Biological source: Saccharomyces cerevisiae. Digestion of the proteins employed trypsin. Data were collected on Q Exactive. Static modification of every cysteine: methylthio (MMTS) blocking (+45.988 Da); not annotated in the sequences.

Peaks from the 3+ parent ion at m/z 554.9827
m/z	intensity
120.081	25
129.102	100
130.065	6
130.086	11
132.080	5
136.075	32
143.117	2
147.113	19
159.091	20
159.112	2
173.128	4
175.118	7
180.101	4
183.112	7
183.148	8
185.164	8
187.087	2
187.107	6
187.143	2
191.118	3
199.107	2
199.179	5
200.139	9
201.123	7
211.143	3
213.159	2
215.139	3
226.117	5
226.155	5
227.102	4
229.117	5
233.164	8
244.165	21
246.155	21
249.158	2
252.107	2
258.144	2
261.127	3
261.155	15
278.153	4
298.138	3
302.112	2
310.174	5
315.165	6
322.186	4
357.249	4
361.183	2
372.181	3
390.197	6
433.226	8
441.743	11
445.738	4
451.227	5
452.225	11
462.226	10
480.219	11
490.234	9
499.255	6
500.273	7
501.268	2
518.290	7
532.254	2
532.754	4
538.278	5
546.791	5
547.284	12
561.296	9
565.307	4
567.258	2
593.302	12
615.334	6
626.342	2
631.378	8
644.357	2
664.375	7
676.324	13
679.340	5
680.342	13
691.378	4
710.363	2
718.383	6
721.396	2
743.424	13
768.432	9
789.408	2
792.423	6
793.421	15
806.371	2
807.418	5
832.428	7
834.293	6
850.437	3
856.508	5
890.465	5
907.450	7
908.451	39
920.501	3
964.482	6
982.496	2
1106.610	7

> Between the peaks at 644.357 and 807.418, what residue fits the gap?
Gap 163.061: tyrosine (Y), residue mass 163.063.

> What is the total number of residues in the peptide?
A total of 14 residues.

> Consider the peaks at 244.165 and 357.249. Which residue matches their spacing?
For a gap of 113.084, the match is leucine or isoleucine (L/I), with residue mass 113.084.

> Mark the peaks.
y(1) +K 147.113
y(2) +P 244.165
y(3) +L 357.249
y(5) +EE 615.334
y(6) +K 743.424
y(7) +I 856.508
y(9) +SY 1106.610
y(12)(2+) +DTI 718.383
b(6) 644.357
b(7) +Y 807.418
b(8) +I 920.501
y(1)-H2O 129.102
y(1)-NH3 130.086
y(2)-H2O 226.155
b(2)-NH3 211.143
b(6)-H2O 626.342
b(7)-H2O 789.408
immonium Y 136.075

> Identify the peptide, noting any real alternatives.
KVDTISYIKEELPK (99%)

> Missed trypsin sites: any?
No cut occurred after K1 and K9, so the count is 2.